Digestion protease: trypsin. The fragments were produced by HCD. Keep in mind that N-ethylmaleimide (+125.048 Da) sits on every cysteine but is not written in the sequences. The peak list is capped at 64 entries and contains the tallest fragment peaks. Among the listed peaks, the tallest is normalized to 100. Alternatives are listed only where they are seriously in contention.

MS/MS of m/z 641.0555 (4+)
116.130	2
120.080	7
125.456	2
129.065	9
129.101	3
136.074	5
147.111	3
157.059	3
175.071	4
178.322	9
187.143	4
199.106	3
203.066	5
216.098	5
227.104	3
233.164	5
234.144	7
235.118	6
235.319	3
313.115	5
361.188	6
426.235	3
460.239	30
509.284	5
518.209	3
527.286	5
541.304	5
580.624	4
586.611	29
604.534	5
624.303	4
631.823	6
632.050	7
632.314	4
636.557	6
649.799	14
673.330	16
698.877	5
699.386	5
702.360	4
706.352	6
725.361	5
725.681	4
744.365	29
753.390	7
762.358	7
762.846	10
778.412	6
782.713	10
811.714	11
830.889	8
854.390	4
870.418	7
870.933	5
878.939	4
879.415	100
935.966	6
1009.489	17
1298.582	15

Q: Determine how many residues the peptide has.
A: Residues: 24.

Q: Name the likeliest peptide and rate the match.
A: GASDGGVFIPHSEQRFPGFDPESK, high

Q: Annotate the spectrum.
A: 120.080 immonium F, 129.065 b2, 129.101 y1-H2O, 147.111 y1, 175.071 internal-SD-CO, 199.106 internal-PE-CO, 203.066 internal-SD, 216.098 b3, 227.104 internal-PE, 234.144 y2, 235.118 internal-PH, 313.115 b4-H2O, 361.188 internal-GGVF, 460.239 y4, 586.611 y15+++, 624.303 y16+++, 636.557 precursor-H2O++++, 673.330 y17+++, 706.352 y18+++, 725.361 y19+++, 744.365 y20+++, 762.358 y13++, 782.713 y21+++, 811.714 y22+++, 830.889 y14++, 870.418 y15-H2O++, 879.415 y15++, 935.966 y16++, 1009.489 y17++

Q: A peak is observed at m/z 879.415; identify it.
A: m/z 879.415 is labelled y15++, which refers to the last 15 residues (PHSEQRFPGFDPESK), charge 2+.

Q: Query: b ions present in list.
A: b2 and b3.

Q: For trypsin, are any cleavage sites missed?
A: Yes: after R15 (1 in all).